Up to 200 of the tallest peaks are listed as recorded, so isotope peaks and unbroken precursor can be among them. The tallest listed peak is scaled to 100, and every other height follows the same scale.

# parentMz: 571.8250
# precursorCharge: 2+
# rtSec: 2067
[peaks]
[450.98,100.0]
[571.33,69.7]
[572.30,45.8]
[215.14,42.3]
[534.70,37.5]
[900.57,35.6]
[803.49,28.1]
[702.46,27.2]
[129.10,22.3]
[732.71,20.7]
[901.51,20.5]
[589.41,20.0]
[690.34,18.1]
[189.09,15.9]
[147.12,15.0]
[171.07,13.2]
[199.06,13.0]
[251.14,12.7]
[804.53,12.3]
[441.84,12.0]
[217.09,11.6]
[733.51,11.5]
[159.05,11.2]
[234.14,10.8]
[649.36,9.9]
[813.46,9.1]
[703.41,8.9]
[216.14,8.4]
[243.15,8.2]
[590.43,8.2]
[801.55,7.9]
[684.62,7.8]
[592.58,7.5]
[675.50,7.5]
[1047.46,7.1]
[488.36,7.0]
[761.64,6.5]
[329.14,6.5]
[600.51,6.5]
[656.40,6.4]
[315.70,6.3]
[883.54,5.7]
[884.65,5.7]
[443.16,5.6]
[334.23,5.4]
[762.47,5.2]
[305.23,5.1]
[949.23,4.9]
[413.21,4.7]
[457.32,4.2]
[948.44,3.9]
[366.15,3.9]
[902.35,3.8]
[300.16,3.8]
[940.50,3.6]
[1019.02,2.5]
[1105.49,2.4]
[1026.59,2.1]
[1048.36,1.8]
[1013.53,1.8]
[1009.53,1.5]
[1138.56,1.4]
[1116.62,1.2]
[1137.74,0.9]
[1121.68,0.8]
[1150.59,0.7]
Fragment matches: 147.12 [y1 +K] | 488.36 [y4 +NQV] | 589.41 [y5 +T] | 702.46 [y6 +L] | 803.49 [y7 +T] | 900.57 [y8 +P] | 450.98 [y8^2] | 243.15 [b2 +EL] | 129.10 [y1-18] | 883.54 [y8-17] | 441.84 [y8-18^2] | 215.14 [a2] | 413.21 [a4] | 590.43 [y5 M+1] | 703.41 [y6 M+1] | 804.53 [y7 M+1] | 901.51 [y8 M+1]
Candidate: ELPTLTNQVK - high
Mods: none | Chemical formula: C50H87N13O17 | Precursor mass error: +1.0 ppm | Matched intensity: 45% | Bonds covered: 6 of 9 | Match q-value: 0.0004 | Source protein: RAD51-associated protein 1 (Rad51ap1, Q8C551)

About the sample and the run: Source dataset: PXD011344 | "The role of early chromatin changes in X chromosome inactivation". Derived from Mus musculus. Experimental condition: strain: TX1072 female embryonic stem cell line or derived clone; material: embryonic stem cell nuclear extract; extract: anti-FLAG immunoprecipitation, on-bead digest. Digestion: trypsin. Peptides were fragmented with HCD and the spectra were recorded on Orbitrap Fusion. Fragment tolerance: 0.5 m/z.